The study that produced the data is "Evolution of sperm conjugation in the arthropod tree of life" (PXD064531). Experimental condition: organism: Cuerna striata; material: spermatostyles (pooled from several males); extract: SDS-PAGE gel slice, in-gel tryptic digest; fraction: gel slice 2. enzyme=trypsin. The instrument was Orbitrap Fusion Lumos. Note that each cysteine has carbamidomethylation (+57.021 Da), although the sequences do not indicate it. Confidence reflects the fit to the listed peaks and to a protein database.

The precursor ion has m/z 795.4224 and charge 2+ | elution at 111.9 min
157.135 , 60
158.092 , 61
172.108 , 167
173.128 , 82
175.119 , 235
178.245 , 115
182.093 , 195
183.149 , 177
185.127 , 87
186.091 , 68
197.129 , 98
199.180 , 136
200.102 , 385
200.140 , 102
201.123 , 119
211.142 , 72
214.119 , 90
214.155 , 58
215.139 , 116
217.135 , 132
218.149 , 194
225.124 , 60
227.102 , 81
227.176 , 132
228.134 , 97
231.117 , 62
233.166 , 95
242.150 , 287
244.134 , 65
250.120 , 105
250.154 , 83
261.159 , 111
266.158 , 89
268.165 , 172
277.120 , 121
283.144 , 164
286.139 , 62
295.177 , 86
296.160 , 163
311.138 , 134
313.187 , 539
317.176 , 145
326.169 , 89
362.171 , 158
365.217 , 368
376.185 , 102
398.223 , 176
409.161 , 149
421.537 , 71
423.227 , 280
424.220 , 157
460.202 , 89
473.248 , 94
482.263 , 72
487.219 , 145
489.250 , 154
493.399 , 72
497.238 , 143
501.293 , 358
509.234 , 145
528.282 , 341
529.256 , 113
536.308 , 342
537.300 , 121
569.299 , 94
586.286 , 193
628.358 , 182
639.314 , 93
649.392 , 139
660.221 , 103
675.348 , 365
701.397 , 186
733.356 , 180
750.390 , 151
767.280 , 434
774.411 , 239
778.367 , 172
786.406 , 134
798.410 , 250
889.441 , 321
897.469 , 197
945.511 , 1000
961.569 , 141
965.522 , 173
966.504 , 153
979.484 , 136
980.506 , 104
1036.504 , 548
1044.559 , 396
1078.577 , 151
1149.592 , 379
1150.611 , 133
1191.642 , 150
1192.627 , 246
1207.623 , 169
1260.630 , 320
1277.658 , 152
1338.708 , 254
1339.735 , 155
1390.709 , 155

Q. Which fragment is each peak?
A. 218.149 y2+, 365.217 y3+, 528.282 y4+, 675.348 y5+, 774.411 y6+, 889.441 y7+, 1036.504 y8+, 1149.592 y9+, 1277.658 y10+, 200.102 b2+, 313.187 b3+, 701.397 b6+, 200.140 y2-H2O+, 201.123 y2-NH3+, 1260.630 y10-NH3+, 182.093 b2-H2O+, 295.177 b3-H2O+, 296.160 b3-NH3+, 423.227 b4-H2O+, 424.220 b4-NH3+, 537.300 b5-NH3+, 798.410 b7-H2O+, 897.469 b8-H2O+, 1044.559 b9-H2O+, 1207.623 b10-H2O+, 172.108 a2+, 786.406 precursor-H2O++, 157.135 int. AI-CO, 185.127 int. AI, 214.155 int. IQ-CO, 233.166 int. LF-CO, 242.150 int. IQ, 261.159 int. LF, 283.144 int. FY-CO, 311.138 int. FY, 362.171 int. FDV, 376.185 int. LFD, 509.234 int. FDVF

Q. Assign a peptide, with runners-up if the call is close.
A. QAIQLFDVFYFAK
Chance of being right: 99%

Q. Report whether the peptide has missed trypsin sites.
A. None present.

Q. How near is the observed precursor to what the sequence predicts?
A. Since the calculated m/z is 795.4218, the error works out to +0.8 ppm.